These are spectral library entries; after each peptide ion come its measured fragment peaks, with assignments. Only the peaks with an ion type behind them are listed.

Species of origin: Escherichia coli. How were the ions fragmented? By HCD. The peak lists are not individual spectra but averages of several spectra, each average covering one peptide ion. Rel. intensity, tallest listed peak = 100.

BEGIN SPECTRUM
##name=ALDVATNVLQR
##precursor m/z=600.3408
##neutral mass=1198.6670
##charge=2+
No.	Mass	Rel. Int.	Annotation
1	1015.554	47	y9+
2	997.542	4	y9-H2O+
3	900.527	23	y8+
4	801.458	81	y7+
5	783.448	7	y7-H2O+
6	730.422	48	y6+
7	629.374	18	y5+
8	515.331	8	y4+
9	416.262	14	y3+
10	399.228	8	b4+
11	371.232	11	a4+
12	328.187	4	internal-LDV
13	315.167	4	internal-TNV
14	303.178	11	y2+
15	300.156	79	b3+
16	286.142	12	internal-DVA
17	242.150	7	internal-LQ
18	229.118	12	internal-LD
19	216.098	5	internal-TN
20	215.103	17	internal-DV
21	213.160	4	internal-VL
22	201.124	8	internal-LD-CO
23	187.108	39	internal-DV-CO
24	185.165	10	internal-VL-CO
25	185.129	51	b2+
26	175.119	49	y1+
27	173.092	8	internal-AT
28	171.113	9	internal-VA
29	158.093	6	y1-NH3+
30	157.134	89	a2+
31	155.082	8	internal-AT-H2O
32	143.118	10	internal-VA-CO
33	112.087	4	imm R-NH3
34	101.071	8	imm Q
35	86.097	100	imm L/I
36	84.045	8	imm Q-NH3
END SPECTRUM
Certainty: 0.99

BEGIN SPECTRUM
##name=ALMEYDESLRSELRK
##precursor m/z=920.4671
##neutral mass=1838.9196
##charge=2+
No.	Mass	Rel. Int.	Annotation
1	1537.715	6	b13+
2	1507.742	6	y12-NH3+
3	1424.638	47	b12+
4	1396.649	9	a12+
5	1379.681	7	y11-NH3+ iso1
6	1378.696	10	y11-NH3+
7	1215.631	9	y10-NH3+
8	1208.563	9	b10+
9	1117.631	4	y9+
10	1100.603	7	y9-NH3+
11	988.586	4	y8+
12	971.560	7	y8-NH3+
13	911.958	100	precursor-NH3++
14	911.463	52	precursor-H2O++
15	847.415	42	b14++
16	828.404	7	y13++
17	819.894	8	y13-NH3++
18	723.302	5	b6+
19	698.365	26	y11++
20	689.851	5	y11-NH3++
21	632.372	11	y5+
22	616.832	4	y10++
23	559.321	92	y9++
24	550.810	6	y9-NH3++
25	550.314	6	y9-H2O++
26	494.799	16	y8++
27	445.212	9	b4+
28	416.298	55	y3+
29	316.169	8	b3+
30	261.091	11	internal-ME
31	185.129	16	b2+
32	157.134	13	a2+
33	147.113	5	y1+
34	129.102	6	y1-H2O+
END SPECTRUM
Certainty: 0.99

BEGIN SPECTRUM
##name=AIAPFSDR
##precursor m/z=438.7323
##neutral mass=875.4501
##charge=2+
No.	Mass	Rel. Int.	Annotation
1	692.335	9	y6+
2	621.299	18	y5+
3	524.246	13	y4+
4	377.177	9	y3+
5	346.671	2	y6++
6	311.153	22	y5++
7	256.165	6	b3+
8	245.128	3	internal-PF
9	238.155	3	b3-H2O+
10	217.133	6	internal-PF-CO
11	185.128	54	b2+
12	175.119	30	y1+
13	169.097	6	internal-AP
14	158.092	4	y1-NH3+
15	157.133	81	a2+
16	141.102	8	internal-AP-CO
17	120.081	14	imm F
18	112.087	3	imm R-NH3
19	86.097	100	imm L/I
20	70.066	33	imm P
END SPECTRUM
Certainty: 0.99

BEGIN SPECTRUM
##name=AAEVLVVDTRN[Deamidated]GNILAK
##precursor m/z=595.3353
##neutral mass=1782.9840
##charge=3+
No.	Mass	Rel. Int.	Annotation
1	1300.721	5	y12+
2	1201.652	12	y11+
3	1102.581	9	y10+
4	1084.577	9	y10-H2O+
5	987.558	10	y9+
6	821.461	28	y15++
7	812.455	7	y15-H2O++
8	756.939	42	y14++
9	730.408	7	y7+
10	707.406	100	y13++
11	698.395	9	y13-H2O++
12	650.864	73	y12++
13	615.382	16	y6+
14	601.330	45	y11++
15	551.795	14	y10++
16	494.283	51	y9++
17	484.276	6	b5+
18	371.192	21	b4+
19	343.198	14	a4+
20	342.202	9	internal-EVL
21	331.233	15	y3+
22	324.191	8	internal-EVL-H2O
23	300.155	10	internal-AEV
24	272.124	80	b3+
25	244.129	8	a3+
26	229.118	21	internal-EV
27	218.150	42	y2+
28	201.123	32	y2-NH3+
29	201.087	18	internal-AE
30	200.139	12	y2-H2O+
31	173.092	9	internal-AE-CO
32	147.113	38	y1+
33	143.081	92	b2+
34	130.086	20	y1-NH3+
35	129.102	56	y1-H2O+
END SPECTRUM
Certainty: 0.98

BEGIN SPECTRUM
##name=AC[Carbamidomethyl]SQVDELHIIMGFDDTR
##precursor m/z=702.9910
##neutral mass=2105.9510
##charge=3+
No.	Mass	Rel. Int.	Annotation
1	1317.661	4	y11+
2	1204.579	24	y10+
3	1067.520	37	y9+
4	954.435	62	y8+
5	938.447	8	y16++
6	841.351	41	y7+
7	830.901	5	y14++
8	710.310	32	y6+
9	653.289	4	y5+
10	602.792	7	y10++
11	495.219	10	internal-DELH
12	391.193	13	y3+
13	376.128	4	internal-C[Carbamidomethyl]SQ
14	344.146	5	internal-VDE
15	319.107	3	b3+
16	315.166	4	internal-SQV
17	276.167	100	y2+
18	259.140	4	y2-NH3+
19	245.077	5	internal-DE
20	232.075	45	b2+
21	227.175	14	internal-II
22	216.098	27	internal-SQ
23	205.097	5	internal-GF
24	204.080	26	a2+
25	199.180	13	internal-II-CO
26	198.087	6	internal-SQ-H2O
27	175.119	21	y1+
END SPECTRUM
Certainty: 0.99